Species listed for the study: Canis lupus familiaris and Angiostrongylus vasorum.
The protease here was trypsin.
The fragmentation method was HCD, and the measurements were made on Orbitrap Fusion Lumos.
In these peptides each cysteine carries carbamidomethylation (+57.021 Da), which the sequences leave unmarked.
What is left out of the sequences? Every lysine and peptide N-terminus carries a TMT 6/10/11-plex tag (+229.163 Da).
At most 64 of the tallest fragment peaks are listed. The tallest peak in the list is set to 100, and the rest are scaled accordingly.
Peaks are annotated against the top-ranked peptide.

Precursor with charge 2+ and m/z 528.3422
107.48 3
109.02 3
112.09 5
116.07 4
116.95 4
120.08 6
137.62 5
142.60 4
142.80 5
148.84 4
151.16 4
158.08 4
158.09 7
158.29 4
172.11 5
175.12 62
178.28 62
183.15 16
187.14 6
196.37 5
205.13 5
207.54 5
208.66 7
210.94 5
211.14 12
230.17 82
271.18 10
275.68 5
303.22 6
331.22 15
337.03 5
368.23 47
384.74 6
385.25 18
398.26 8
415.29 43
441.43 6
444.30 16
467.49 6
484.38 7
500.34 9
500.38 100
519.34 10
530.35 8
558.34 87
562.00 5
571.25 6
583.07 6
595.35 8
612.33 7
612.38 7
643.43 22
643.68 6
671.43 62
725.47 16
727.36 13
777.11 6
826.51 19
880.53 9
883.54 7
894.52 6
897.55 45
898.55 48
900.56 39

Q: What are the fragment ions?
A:
y(1) 175.12
y(3) 385.25
y(5) 612.38
y(6) 725.47
b(1) 331.22
b(2) 444.30
b(3) 558.34
b(4) 671.43
y(1)-NH3 158.09
y(2)-NH3 271.18
y(3)-NH3 368.23
y(5)-NH3 595.35
a(1) 303.22
a(3) 530.35
a(4) 643.43
parent-H2O^2 519.34
immonium R-NH3 112.09
whole tag 230.17

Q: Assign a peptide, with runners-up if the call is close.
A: TINIPLR (fairly high)